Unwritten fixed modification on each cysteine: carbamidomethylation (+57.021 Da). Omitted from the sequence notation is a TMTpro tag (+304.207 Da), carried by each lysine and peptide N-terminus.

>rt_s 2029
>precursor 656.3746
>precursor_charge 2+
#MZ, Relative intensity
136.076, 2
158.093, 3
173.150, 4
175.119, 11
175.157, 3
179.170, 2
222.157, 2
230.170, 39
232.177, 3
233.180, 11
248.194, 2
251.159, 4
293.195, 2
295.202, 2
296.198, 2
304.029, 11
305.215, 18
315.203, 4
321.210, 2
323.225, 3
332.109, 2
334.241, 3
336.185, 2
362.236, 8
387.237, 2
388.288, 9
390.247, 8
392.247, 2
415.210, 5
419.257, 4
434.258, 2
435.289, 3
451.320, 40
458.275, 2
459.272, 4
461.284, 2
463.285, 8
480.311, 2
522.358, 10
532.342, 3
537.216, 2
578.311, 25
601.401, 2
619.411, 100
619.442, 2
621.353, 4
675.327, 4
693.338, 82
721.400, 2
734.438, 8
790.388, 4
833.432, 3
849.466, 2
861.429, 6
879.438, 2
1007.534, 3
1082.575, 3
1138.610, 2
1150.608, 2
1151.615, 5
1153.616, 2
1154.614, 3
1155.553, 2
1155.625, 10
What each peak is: 619.41 -> y3, 693.34 -> b4, 451.32 -> y1, 578.31 -> b3, 305.22 -> cleaved tag, 522.36 -> y2, 362.24 -> b1, 463.29 -> b2, 734.44 -> y4, 861.43 -> b6, 790.39 -> b5, 675.33 -> b4-H2O, 833.43 -> a6, 435.29 -> a2, 334.24 -> a1, 849.47 -> y5, 601.40 -> y3-H2O, 332.11 -> internal TDD
Candidate sequences:
1) GTDDPAK (confidence 0.99)
PTMs: only the fixed ones | Calculated monoisotopic mass: 1310.7327 Da | Error: +1.5 ppm | Share of listed intensity explained: 62% | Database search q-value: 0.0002

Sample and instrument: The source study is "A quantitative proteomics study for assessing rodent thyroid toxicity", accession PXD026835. The biological material was derived from Rattus norvegicus. Male Wistar rats were fed the direct thyroid toxicant propylthiouracil or the indirect toxicant phenytoin at two doses for 2 or 4 weeks, or 4 weeks plus 2 weeks recovery, with vehicle-diet controls, to study thyroid toxicity by multi-omics. Liver and thyroid proteomes were measured in TMTpro 16-plex mixes, each combining treatment groups, controls and a pooled reference. The runs here are the two fractions of one liver TMT mix. Sample details: strain: Wistar (RjHan:WI), male; material: liver; fraction: 1. Protein digestion was performed with trypsin. The peptide ions were fragmented by HCD; the mass spectrometer was Q Exactive HF.